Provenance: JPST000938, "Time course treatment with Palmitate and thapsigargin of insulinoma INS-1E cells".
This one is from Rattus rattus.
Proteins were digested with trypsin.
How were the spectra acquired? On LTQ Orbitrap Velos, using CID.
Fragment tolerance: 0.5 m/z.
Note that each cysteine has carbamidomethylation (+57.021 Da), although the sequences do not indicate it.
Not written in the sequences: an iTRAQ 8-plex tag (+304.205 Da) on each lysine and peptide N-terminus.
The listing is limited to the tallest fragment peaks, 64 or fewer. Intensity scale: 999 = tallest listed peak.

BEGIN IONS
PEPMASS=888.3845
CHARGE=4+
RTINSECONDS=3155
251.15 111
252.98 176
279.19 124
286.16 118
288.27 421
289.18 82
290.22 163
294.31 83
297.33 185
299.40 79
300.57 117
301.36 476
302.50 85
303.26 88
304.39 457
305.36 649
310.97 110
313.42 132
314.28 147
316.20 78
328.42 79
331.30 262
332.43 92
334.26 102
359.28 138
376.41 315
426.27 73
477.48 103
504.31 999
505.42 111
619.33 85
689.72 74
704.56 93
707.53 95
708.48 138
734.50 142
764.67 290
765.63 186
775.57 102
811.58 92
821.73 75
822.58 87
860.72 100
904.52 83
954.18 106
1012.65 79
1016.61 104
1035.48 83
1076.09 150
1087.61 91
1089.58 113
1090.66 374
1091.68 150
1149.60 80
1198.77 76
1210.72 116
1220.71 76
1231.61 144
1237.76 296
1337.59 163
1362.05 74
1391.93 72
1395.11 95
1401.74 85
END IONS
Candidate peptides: {"AQPYDPNFYDETYDYGGFTM[Oxidation]M[Oxidation]FDDRR": 0.90}
Modifications: oxidation on M20 and oxidation on M21
Chemical formula: C151[13C]7H216N37[15N]O52S2
Theoretical neutral mass: 3549.5072 Da
Fragment annotation:
252.98 b2++
301.36 b3++
313.42 y2-H2O+
314.28 y2-NH3+
331.30 y2+
376.41 b1+
504.31 b2+
505.42 b2+ M+1
708.48 y5+
764.67 y12++ or b4+
954.18 y15++
1012.65 b14++
1016.61 y24+++
1076.09 y17++
1090.66 b7+
1091.68 b7+ M+1
1220.71 b8-NH3+
1237.76 b8+